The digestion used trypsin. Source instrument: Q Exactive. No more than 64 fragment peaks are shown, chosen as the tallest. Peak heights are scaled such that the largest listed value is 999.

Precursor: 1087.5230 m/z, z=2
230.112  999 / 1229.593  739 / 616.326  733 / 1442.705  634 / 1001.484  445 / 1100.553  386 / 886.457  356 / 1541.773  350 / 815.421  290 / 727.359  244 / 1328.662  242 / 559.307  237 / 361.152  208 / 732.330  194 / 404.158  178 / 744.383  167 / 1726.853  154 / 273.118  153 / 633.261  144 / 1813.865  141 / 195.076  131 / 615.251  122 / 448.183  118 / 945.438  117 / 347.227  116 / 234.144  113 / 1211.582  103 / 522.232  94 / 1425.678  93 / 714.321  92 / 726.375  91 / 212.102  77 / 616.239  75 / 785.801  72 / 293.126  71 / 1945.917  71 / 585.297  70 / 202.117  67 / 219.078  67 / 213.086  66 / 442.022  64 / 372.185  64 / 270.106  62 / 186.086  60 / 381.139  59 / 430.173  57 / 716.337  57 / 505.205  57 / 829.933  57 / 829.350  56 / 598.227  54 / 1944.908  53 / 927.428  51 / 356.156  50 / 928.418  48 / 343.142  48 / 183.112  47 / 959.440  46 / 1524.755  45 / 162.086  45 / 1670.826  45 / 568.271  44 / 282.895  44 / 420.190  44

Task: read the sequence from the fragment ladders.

The precursor sits at m/z 1087.5230 with charge 2+, so the neutral mass is 2173.031 Da.

y series | from C-terminus | start H2O + H+ (19.018):
y2 234.144: +215.126 = a gap that fits K + S (order open)
y3 347.227: +113.083 = L/I
y5 559.307: +212.080 = a gap that fits D + P (order open)
y6 616.326: +57.019 = G
y7 744.383: +128.057 = Q
y8 815.421: +71.038 = A
y9 886.457: +71.036 = A
y10 1001.484: +115.027 = D
y11 1100.553: +99.069 = V
y12 1229.593: +129.040 = E
y13 1328.662: +99.069 = V
y14 1442.705: +114.043 = N
y15 1541.773: +99.068 = V
y17 1726.853: +185.080 = a gap that fits A + N, or G + Q (order open)
y19 1944.908: +218.055 = a gap that fits A + M(+15.99), or M + S (order open)
From the final y ion to the full peptide (MH+): 229.13 = a gap that fits K + T (order open)

We read the b series from the N-terminus, starting from a proton (1.007):
b2 230.112: +229.105 = a gap that fits Q + T (order open)
b3 361.152: +131.040 = M
b4 448.183: +87.031 = S
b5 505.205: +57.022 = G
b6 633.261: +128.056 = Q
b7 732.330: +99.069 = V
b9 945.438: +213.108 = a gap that fits G + R, or N + V (order open)

Reading, N- to C-terminus: {229.105}MSGQVNVEVDAAQG{212.080}L{215.126} (unresolved stretches are given as masses). Each L may be isoleucine.

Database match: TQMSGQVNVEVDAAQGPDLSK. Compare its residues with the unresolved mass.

- TQ: calculated 229.106, observed 229.105
- PD: calculated 212.080, observed 212.080
- SK: calculated 215.127, observed 215.126
Peptide mass: 2173.032 Da (calculated).

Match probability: 0.99
Annotated peaks:
mz,ion
234.144,y_2
347.227,y_3
559.307,y_5
616.326,y_6
744.383,y_7
815.421,y_8
886.457,y_9
1001.484,y_10
1100.553,y_11
1229.593,y_12
1328.662,y_13
1442.705,y_14
1541.773,y_15
1726.853,y_17
1944.908,y_19
230.112,b_2
361.152,b_3
448.183,b_4
505.205,b_5
633.261,b_6
732.330,b_7
945.438,b_9
726.375,y_7-H2O
727.359,y_7-NH3
1211.582,y_12-H2O
1425.678,y_14-NH3
1524.755,y_15-NH3
212.102,b_2-H2O
213.086,b_2-NH3
343.142,b_3-H2O
430.173,b_4-H2O
615.251,b_6-H2O
616.239,b_6-NH3
714.321,b_7-H2O
829.350,b_8-NH3
927.428,b_9-H2O
928.418,b_9-NH3
202.117,a_2
420.190,a_4
186.086,internal GQ
219.078,internal MS
270.106,internal GPD
273.118,internal SGQ
372.185,internal SGQV
404.158,internal QMSG
1945.917,y_19 13C